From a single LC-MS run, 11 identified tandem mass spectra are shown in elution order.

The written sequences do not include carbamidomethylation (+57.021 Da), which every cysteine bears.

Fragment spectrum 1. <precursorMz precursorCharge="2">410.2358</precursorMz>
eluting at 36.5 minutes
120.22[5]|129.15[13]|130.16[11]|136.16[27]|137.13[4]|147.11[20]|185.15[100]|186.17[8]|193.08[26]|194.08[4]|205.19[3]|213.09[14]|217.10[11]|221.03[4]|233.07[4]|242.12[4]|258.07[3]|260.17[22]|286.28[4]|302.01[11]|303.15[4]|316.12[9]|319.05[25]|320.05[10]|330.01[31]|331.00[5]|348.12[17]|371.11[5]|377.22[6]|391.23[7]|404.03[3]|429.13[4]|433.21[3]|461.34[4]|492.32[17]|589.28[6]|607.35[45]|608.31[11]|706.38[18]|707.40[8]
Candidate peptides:
1. LVDTMIK (very high)
Theoretical neutral mass: 818.4572 Da; Explained intensity: 54%; Residues the ladder does not order: none
Peak annotations: a2+ (185.15), y5+ (607.35), y2+ (260.17), y1+ (147.11), y6+ (706.38), y4+ (492.32), b2+ (213.09), y1-H2O+ (129.15), y5+ iso1 (608.31), y6+ iso1 (707.40), y3+ (391.23), y5-H2O+ (589.28), b4+ (429.13), y2-H2O+ (242.12)

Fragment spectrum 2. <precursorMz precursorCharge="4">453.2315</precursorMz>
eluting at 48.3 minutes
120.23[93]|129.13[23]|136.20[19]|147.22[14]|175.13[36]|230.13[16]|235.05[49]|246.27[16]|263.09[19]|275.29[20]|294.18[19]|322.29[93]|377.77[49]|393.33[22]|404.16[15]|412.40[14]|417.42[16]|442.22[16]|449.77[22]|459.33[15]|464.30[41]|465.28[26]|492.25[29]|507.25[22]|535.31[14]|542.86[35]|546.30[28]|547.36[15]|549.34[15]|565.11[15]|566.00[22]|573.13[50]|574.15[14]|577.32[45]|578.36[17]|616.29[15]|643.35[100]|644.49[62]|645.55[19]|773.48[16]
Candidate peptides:
1. ALHAALAQDFEPSHFR (very high)
Theoretical neutral mass: 1808.8958 Da; Explained intensity: 52%; Residues the ladder does not order: A1-L2, H3-A4, A7-E11, H14-F15
Peak annotations: y5+ (643.35), immonium F (120.23), y2+ or b3+ (322.29), b6+ (577.32), b5+ (464.30), y1+ (175.13), y14+++ (542.86), y4+ (546.30), y11+++ (449.77), b4+ (393.33), a3+ (294.18), b6+ iso1 (578.36), y3++ (230.13), y3-NH3+ (442.22), a6+ (549.34), y3+ (459.33)

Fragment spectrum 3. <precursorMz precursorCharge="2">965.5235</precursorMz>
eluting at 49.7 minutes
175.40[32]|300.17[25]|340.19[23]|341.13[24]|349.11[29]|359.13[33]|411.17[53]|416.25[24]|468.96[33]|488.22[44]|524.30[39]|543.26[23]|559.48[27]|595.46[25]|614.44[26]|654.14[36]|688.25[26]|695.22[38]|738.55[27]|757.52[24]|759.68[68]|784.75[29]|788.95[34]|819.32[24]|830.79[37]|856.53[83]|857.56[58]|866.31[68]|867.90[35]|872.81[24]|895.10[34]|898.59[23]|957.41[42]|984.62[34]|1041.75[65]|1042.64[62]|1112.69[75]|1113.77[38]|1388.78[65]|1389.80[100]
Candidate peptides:
1. AAGAGTIYLAGKPAEAEALR (very high)
Theoretical neutral mass: 1929.0320 Da; Explained intensity: 61%; Residues the ladder does not order: A1-G3, G5-I7, Y8-L9, A18-L19
Peak annotations: y8+ (856.53), y11+ (1112.69), y17++ (866.31), y7+ (759.68), y10+ (1041.75), y13+ (1388.78), y8+ iso1 (857.56), b6-H2O+ (411.17), y4+ (488.22), precursor-NH3++ (957.41), b7-H2O+ (524.30), y11+ iso1 (1113.77), y13++ (695.22), y16++ (830.79), y9+ (984.62), y3+ (359.13), y1+ (175.40), y5+ (559.48), y6+ (688.25), a5+ (300.17), y3-H2O+ (341.13)

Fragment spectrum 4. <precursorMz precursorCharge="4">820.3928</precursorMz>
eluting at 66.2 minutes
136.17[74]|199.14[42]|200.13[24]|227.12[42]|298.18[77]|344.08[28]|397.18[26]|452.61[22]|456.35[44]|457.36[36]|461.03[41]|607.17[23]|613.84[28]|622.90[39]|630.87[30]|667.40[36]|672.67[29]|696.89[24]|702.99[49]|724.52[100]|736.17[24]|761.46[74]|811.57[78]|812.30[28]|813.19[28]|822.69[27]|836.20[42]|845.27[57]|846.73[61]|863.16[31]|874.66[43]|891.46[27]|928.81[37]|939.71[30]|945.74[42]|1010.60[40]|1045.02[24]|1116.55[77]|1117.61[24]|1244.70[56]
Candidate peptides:
1. VYGQQQVMAHQMSISMAQSYAQSGPNPALR (high)
Theoretical neutral mass: 3277.5431 Da; Explained intensity: 32%; Residues the ladder does not order: V1-S15, M16-Q18, S19-Y20, A21-Q22, P25-N26, P27-R30
Peak annotations: y7+ (724.52), y8+ (811.57), immonium Y (136.17), b15++ (845.27), y4+ (456.35), b15-H2O++ (836.20), y10+ (1010.60), y6+ (667.40), y12++ (630.87), y18++ or y9+ (939.71)

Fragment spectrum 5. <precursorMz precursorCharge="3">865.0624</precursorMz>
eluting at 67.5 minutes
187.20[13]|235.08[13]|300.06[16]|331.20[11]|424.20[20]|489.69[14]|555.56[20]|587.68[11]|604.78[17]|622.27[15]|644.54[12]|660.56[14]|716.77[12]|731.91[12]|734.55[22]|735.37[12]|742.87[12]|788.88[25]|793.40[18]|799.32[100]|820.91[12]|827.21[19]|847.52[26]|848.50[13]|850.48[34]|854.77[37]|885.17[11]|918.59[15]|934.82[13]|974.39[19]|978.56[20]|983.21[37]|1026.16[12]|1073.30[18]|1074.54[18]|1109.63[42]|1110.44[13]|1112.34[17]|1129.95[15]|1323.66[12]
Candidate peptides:
1. TPHDEWDYAGVNVMMLSEQKDK (high)
Theoretical neutral mass: 2592.1625 Da; Explained intensity: 42%; Residues the ladder does not order: T1-P2, D4-V13, E18-K22
Peak annotations: y20+++ (799.32), y9+ (1109.63), y7+ (847.52), y6+ (734.55), y8+ (978.56), y9++ (555.56), y7++ (424.20), b17++ (974.39), y19++ (1129.95), y9+ iso1 (1110.44), y7+ iso1 (848.50), y6+ iso1 (735.37), b13++ (742.87)

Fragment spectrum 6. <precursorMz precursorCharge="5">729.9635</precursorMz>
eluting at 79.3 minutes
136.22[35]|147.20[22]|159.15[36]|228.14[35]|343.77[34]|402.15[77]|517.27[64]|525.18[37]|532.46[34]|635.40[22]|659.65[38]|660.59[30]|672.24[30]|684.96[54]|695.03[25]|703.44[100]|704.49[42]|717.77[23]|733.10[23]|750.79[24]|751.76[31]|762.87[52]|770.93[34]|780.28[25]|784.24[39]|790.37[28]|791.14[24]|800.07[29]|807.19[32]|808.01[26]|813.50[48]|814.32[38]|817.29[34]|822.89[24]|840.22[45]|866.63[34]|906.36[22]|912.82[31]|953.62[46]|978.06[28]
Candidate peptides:
1. ETSLKPAAHLTCVDATKEEIDGVVQSYWDAGVR (high)
Theoretical neutral mass: 3644.7781 Da; Explained intensity: 44%; Residues the ladder does not order: E1-L10, T11-A15, T16-K17, I20-D21, G22-V23, V24-Q25, A30-R33
Peak annotations: y6+ (703.44), y4+ (402.15), y5+ (517.27), y18+++ (684.96), y8+ (953.62), y6+ iso1 (704.49), b10++ (525.18), immonium W (159.15), immonium Y (136.22), b21+++ (770.93), y7+ (866.63), b17++ (912.82), b19+++ (695.03), b23+++ (822.89)

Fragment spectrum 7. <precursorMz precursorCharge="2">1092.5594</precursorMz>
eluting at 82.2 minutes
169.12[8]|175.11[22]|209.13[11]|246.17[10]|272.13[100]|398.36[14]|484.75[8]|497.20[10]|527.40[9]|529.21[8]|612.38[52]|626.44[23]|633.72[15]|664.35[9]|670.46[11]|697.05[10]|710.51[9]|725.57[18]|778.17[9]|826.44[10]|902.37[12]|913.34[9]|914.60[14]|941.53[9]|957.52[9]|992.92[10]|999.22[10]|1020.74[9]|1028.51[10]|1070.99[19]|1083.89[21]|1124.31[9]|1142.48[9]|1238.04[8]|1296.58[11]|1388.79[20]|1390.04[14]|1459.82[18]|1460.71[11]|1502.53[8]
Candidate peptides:
1. VPVCGLVAGYNLSELPAGPDR (high)
Theoretical neutral mass: 2183.1045 Da; Explained intensity: 48%; Residues the ladder does not order: V1-L6, V7-A8, G9-L12, S13-L15, P16-D20
Peak annotations: y2-H2O+ (272.13), y6+ (612.38), b6+ (626.44), y1+ (175.11), precursor-H2O++ (1083.89), y13+ (1388.79), y7+ or b7+ (725.57), y14+ or b14+ (1459.82), y9+ (941.53), a2+ (169.12)

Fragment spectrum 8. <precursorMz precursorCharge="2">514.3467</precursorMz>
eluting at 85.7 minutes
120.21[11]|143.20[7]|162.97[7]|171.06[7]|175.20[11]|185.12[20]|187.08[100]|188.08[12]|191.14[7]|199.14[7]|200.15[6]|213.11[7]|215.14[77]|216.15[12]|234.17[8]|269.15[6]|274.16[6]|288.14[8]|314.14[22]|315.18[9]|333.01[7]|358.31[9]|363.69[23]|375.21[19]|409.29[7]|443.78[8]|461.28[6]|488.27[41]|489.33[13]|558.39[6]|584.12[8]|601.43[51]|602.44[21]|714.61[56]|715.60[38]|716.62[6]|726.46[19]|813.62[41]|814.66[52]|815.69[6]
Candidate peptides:
1. TLVLLLSLR (very high)
Theoretical neutral mass: 1026.6801 Da; Explained intensity: 59%; Residues the ladder does not order: T1-L2
Peak annotations: a2+ (187.08), b2+ (215.14), y6+ (714.61), y5+ (601.43), y7+ (813.62), y4+ (488.27), b3+ (314.14), y5+ iso1 (602.44), y3+ (375.21), y4+ iso1 (489.33), y1+ (175.20), y2+ (288.14), b4-H2O+ (409.29)

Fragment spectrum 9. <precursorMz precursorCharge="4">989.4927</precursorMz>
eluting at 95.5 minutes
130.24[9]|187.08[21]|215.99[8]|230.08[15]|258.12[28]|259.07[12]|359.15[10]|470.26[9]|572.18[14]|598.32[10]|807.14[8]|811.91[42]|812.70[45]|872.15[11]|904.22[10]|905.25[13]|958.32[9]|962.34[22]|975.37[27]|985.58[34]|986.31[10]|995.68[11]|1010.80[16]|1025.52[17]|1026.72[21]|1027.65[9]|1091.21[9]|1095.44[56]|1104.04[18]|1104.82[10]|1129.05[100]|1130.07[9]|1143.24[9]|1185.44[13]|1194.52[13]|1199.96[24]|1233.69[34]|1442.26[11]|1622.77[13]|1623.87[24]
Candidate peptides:
1. AWTNVTGGWVGITDKYWAAAAIPEQDKPFTGAFTER (high)
Theoretical neutral mass: 3953.9377 Da; Explained intensity: 52%; Residues the ladder does not order: A1-W2, N4-V5, T6-V10, G11-I12, T13-K15, A21-I22, P23-K27, P28-R36
Peak annotations: y31+++ (1129.05), y14++ (811.91), y34+++ (1233.69), b2+ (258.12), y18++ (975.37), y33+++ (1199.96), y20++ (1104.04), y9+ (1025.52), y19++ (1010.80), a2+ (230.08), b5+ (572.18), y24+++ (905.25), y14+ (1622.77), y21++ (1185.44), y26++ (1442.26), y16++ (904.22), b3+ (359.15)

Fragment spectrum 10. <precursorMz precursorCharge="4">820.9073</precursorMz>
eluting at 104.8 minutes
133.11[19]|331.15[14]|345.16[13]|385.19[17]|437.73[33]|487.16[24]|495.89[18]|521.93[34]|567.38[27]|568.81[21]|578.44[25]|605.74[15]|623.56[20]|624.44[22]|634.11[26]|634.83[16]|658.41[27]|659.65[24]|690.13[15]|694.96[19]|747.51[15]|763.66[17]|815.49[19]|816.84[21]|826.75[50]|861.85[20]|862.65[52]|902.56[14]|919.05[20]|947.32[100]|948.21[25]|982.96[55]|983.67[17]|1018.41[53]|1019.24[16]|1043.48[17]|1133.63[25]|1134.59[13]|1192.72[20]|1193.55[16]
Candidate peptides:
1. LAGSSGANPFACIAAGIACLWGPAHGGANEAALK (high)
Theoretical neutral mass: 3279.5917 Da; Explained intensity: 50%; Residues the ladder does not order: L1-N8, P9-F10, A11-C12, G16-I17, C19-L20, G22-A31, A32-K34
Peak annotations: y19++ (947.32), y20++ (982.96), y21++ (1018.41), y16++ (826.75), b8+ (658.41), b12++ (567.38), b12+ (1133.63), precursor-H2O++++ (816.84), y13+ (1192.72), y17++ (861.85), b18++ (815.49), b15++ (694.96), y13+ iso1 (1193.55), y14++ (690.13), b10+ (902.56), y3+ (331.15), b12+ iso1 (1134.59)

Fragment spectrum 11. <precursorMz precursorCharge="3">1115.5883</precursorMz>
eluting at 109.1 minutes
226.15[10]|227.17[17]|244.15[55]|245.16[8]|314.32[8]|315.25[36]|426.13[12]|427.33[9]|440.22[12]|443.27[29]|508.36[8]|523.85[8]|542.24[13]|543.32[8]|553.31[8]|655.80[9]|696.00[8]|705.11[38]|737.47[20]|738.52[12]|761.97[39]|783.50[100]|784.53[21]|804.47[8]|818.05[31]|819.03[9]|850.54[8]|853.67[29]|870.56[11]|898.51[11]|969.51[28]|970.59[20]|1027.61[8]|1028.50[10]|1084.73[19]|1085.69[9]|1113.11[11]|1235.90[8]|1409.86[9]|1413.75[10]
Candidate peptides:
1. ILVAEGTADVPVNELIALIAEEGEDPGSVQAPK (high)
Theoretical neutral mass: 3343.7399 Da; Explained intensity: 75%; Residues the ladder does not order: V3-D9, P11-E14, A20-E22, P26-S28, P32-K33
Peak annotations: y8+ (783.50), y2+ (244.15), b14++ (705.11), y3+ (315.25), b16++ (818.05), b17++ (853.67), y4+ (443.27), b10+ (969.51), y8+ iso1 (784.53), b10+ iso1 (970.59), b8-H2O+ (737.47), y11+ (1084.73), b2+ (227.17), y5+ (542.24), b8-H2O+ iso1 (738.52), y4-NH3+ (426.13), y9+ (898.51), b9+ (870.56), y2-H2O+ (226.15), y14+ (1413.75), y11+ iso1 (1085.69), b5-H2O+ (508.36), y10+ (1027.61)

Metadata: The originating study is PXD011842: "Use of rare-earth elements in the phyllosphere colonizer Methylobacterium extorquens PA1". The sample was prepared from Methylorubrum extorquens PA1. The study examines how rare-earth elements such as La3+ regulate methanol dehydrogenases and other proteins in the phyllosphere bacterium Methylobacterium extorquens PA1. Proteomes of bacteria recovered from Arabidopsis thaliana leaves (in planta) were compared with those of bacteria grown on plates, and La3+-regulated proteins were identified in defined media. Sample details: strain: PA1; material: bacterial cells. Proteins were digested with trypsin. Measured on Orbitrap Fusion (HCD). Fragment masses are of low resolution, good to about 0.5 m/z.